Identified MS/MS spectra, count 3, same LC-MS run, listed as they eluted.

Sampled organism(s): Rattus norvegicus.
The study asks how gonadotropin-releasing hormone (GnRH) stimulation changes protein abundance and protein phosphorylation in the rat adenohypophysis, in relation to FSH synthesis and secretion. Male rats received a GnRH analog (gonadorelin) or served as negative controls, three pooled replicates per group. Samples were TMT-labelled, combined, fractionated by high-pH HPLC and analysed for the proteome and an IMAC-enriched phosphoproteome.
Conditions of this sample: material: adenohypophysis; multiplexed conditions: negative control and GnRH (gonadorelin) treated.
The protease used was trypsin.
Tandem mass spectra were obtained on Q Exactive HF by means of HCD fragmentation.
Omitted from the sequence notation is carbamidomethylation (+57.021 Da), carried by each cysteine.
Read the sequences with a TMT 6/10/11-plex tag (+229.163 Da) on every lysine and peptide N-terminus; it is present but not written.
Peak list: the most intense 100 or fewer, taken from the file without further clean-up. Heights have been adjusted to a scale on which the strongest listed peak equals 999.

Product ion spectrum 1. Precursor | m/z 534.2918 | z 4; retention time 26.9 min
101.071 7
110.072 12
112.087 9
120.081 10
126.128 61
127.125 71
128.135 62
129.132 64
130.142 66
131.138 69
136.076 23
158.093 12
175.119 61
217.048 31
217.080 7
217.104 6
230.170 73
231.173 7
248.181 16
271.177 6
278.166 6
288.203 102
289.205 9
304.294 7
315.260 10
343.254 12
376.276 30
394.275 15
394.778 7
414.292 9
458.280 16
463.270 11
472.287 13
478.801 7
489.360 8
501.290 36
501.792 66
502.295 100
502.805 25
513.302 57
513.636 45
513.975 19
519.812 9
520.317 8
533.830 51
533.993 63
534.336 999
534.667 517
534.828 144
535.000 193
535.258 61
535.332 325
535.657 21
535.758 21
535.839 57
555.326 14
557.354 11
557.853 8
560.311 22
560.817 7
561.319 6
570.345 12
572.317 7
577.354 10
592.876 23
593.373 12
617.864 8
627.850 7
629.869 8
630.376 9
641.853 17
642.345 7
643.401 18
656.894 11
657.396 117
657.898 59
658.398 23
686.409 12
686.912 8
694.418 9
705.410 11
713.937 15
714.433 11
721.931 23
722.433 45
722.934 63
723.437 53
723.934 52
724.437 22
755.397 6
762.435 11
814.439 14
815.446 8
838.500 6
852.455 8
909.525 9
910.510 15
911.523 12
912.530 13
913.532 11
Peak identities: {"175.119": "y1 +R", "555.326": "y5", "278.166": "y5++", "755.397": "y7 +EA", "852.455": "y8 +P", "458.280": "b2 +VE", "560.311": "b6++", "641.853": "b7++ +Y", "158.093": "y1-NH3", "112.087": "immonium R-NH3", "136.076": "immonium Y", "230.170": "cleaved tag", "126.128": "tag reporter", "127.125": "tag reporter", "128.135": "tag reporter", "129.132": "tag reporter", "130.142": "tag reporter", "131.138": "tag reporter", "231.173": "cleaved tag 13C", "560.817": "b6++ 13C", "561.319": "b6++ 13C2"}
Peptide: VECGSKYPEAPPSVR (prob. 0.90)
Neutral mass: 2133.138 Da

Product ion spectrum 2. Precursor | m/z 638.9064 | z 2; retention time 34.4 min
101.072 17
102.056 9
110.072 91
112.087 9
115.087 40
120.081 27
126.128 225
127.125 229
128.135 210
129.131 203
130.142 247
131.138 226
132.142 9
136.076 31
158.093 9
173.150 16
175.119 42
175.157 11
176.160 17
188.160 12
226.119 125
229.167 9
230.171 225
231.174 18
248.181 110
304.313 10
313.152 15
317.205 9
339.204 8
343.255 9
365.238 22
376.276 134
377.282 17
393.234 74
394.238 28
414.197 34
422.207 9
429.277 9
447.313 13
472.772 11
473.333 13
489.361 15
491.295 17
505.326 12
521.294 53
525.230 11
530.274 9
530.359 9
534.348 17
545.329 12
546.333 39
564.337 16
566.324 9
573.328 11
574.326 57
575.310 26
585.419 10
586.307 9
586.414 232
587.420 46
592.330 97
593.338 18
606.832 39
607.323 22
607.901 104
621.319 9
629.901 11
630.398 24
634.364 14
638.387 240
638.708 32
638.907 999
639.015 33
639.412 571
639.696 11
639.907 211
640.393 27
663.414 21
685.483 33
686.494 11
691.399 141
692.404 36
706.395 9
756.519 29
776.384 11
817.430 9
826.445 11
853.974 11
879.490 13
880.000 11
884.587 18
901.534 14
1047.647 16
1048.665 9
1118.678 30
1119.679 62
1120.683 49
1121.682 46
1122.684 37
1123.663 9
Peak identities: {"376.276": "y1 +K", "489.361": "y2 +L", "586.414": "y3 +P", "685.483": "y4 +V", "756.519": "y5 +A", "884.587": "y6 +Q", "393.234": "b1 +Y", "521.294": "b2 +Q", "592.330": "b3 +A", "691.399": "b4 +V", "901.534": "b6 +PL", "574.326": "b3-H2O", "575.310": "b3-NH3", "365.238": "a1", "564.337": "a3", "629.901": "precursor-H2O++", "630.398": "precursor-NH3++", "638.907": "precursor++", "101.072": "immonium Q", "136.076": "immonium Y", "230.171": "cleaved tag", "126.128": "tag reporter", "127.125": "tag reporter", "128.135": "tag reporter", "129.131": "tag reporter", "130.142": "tag reporter", "131.138": "tag reporter", "132.142": "tag reporter 13C", "231.174": "cleaved tag 13C", "377.282": "y1 13C", "394.238": "b1 13C", "587.420": "y3 13C", "593.338": "b3 13C", "639.412": "precursor++ 13C", "692.404": "b4 13C"}
Peptide: YQAVPLK (prob. 0.99)
Neutral mass: 1275.798 Da

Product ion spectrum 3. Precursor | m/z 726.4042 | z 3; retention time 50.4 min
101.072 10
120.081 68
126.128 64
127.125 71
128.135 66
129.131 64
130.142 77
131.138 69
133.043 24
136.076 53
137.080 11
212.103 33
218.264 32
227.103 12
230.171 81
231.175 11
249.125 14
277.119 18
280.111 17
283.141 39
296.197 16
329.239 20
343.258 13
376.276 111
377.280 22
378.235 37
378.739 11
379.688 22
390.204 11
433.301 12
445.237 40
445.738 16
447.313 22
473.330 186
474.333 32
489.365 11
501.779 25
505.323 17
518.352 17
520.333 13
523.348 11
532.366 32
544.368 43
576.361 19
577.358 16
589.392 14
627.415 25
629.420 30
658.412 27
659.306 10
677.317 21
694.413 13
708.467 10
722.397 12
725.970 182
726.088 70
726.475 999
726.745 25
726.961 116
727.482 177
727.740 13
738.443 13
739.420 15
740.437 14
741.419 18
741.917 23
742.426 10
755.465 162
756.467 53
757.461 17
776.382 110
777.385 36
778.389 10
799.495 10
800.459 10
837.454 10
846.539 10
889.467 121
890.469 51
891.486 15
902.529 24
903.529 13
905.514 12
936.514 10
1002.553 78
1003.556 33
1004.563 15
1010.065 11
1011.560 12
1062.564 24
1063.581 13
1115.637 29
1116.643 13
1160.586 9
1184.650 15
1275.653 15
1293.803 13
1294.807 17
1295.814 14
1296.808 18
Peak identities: {"376.276": "y1 +K", "473.330": "y2 +P", "544.368": "y3 +A", "658.412": "y4 +N", "755.465": "y5 +P", "378.235": "y5++", "902.529": "y6 +F", "1062.564": "y7 +C", "677.317": "b4", "776.382": "b5 +V", "889.467": "b6 +I", "1002.553": "b7 +L", "1115.637": "b8 +I", "738.443": "y5-NH3", "659.306": "b4-H2O", "212.103": "internal-PN", "283.141": "internal-PNA", "120.081": "immonium F", "133.043": "immonium C(cam)", "230.171": "cleaved tag", "126.128": "tag reporter", "127.125": "tag reporter", "128.135": "tag reporter", "129.131": "tag reporter", "130.142": "tag reporter", "131.138": "tag reporter", "231.175": "cleaved tag 13C", "377.280": "y1 13C", "378.739": "y5++ 13C", "474.333": "y2 13C", "756.467": "y5 13C", "777.385": "b5 13C", "778.389": "b5 13C2", "890.469": "b6 13C", "903.529": "y6 13C", "1003.556": "b7 13C", "1004.563": "b7 13C2", "1116.643": "b8 13C"}
Peptide: DNMSVILICFPNAPK (prob. 0.99)
Neutral mass: 2176.191 Da